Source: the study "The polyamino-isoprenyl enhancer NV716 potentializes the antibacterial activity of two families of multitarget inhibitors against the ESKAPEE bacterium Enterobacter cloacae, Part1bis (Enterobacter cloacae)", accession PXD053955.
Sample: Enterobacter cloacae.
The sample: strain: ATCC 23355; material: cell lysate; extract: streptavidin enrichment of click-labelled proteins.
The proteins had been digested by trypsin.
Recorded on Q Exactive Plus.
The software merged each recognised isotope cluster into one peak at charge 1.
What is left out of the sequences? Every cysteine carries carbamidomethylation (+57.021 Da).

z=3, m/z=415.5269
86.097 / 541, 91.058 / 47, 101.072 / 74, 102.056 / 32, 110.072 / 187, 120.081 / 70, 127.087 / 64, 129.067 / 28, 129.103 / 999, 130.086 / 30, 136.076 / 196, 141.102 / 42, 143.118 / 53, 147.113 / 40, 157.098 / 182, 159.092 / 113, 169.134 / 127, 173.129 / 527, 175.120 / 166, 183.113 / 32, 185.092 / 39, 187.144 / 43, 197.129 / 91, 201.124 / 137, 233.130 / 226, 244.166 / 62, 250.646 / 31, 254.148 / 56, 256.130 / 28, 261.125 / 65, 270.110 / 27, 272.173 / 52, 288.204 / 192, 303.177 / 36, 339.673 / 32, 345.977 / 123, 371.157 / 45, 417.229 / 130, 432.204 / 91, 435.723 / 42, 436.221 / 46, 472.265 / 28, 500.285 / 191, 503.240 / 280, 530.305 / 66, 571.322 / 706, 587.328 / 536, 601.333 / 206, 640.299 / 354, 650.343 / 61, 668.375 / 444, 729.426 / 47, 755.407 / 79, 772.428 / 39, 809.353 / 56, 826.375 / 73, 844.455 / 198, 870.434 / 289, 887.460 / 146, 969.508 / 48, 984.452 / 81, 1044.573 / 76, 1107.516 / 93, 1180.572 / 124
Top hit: M(ox)LSAWHACPR
Probability: 99%
Modifications: oxidation on M1 | Mass error: -0.1 ppm | Matched intensity: 25% | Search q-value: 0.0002 | Residues the ladder does not order: M1-L2, S3-A4
Identified fragments: 86.097 -> imm. L/I, 640.299 -> y_5, 503.240 -> y_4, 233.130 -> a_2, 110.072 -> imm. H, 175.120 -> y_1, 159.092 -> imm. W, 197.129 -> b_2-CH4SO, 432.204 -> y_3, 984.452 -> y_8, 826.375 -> y_6, 261.125 -> b_2, 809.353 -> y_6-NH3, 272.173 -> y_2